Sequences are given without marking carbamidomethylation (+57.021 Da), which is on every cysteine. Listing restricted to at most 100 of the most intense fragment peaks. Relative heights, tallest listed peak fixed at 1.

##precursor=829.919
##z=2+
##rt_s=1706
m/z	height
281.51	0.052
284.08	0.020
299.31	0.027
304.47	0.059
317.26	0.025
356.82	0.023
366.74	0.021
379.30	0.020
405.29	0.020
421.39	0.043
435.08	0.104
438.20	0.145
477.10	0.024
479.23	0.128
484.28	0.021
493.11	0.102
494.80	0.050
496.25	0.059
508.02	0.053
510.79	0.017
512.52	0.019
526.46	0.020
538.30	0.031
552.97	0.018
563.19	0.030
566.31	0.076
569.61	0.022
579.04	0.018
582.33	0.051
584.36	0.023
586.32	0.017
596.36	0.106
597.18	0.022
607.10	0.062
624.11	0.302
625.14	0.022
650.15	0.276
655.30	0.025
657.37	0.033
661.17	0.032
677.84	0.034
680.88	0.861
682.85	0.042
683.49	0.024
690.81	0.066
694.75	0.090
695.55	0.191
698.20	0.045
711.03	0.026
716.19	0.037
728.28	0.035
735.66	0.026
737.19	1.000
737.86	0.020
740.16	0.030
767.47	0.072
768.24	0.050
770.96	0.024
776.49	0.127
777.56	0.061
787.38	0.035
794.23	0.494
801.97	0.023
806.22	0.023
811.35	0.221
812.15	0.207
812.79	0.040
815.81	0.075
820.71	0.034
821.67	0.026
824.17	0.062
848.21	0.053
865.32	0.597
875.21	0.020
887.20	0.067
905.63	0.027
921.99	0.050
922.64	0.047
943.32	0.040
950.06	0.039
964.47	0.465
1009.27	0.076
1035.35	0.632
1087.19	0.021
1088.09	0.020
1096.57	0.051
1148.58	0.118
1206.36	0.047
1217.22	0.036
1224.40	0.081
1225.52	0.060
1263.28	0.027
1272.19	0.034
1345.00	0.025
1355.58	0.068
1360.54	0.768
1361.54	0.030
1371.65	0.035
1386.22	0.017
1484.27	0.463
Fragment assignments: 435.08 y3 +MER | 563.19 y4 +Q | 650.15 y5 +S | 737.19 y6 +S | 865.32 y7 +Q | 964.47 y8 +V | 1035.35 y9 +A | 1148.58 y10 +I | 1360.54 y12 +PD | 680.88 y12²⁺ | 624.11 b6 | 794.23 b8 +AV | 1009.27 b10 +QS | 1096.57 b11 +S | 1224.40 b12 +Q | 1355.58 b13 +M | 848.21 y7-NH3 | 493.11 b5-H2O | 607.10 b6-NH3 | 776.49 b8-H2O | 596.36 a6 | 625.14 b6 M+1 | 777.56 b8-H2O M+1 | 1225.52 b12 M+1 | 1361.54 y12 M+1
Putative peptide: GQLPDIAVQSSQMER
Confidence: very strong, 99%
Modifications: none | Monoisotopic mass: 1657.8094 Da | Explained intensity: 63% | Cleavages seen: 10 of 14 | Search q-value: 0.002 | Organism: Trichococcus patagoniensis | Neutral mass: 1657.823 Da

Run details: The sample was taken from Trichococcus patagoniensis. The sample: strain: DSM 18806T; material: cells; treatment: growth at 0 °C; extract: French press lysate, in-gel tryptic digest; fraction: gel slice a. The peptides result from digestion with trypsin. Instrument = LTQ Orbitrap; fragmentation = CID. Fragment m/z values are accurate only to about 0.5.